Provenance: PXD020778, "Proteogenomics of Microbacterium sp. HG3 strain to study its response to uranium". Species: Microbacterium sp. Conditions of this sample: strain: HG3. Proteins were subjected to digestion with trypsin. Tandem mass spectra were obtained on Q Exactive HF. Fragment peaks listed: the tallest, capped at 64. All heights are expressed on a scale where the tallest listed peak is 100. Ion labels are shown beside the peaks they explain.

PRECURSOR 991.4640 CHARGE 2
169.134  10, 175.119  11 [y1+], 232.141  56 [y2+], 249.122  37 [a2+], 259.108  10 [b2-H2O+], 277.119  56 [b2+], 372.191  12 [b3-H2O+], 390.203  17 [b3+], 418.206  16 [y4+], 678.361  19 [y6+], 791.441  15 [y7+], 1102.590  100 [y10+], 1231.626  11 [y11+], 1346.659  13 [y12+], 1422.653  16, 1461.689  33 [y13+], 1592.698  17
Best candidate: EFLMDDEPVDIFIADGR
ID confidence: 0.99
Modified residues: none
Formula: C88H132N20O30S
Intensity explained: 91%
Neutral mass: 1980.913 Da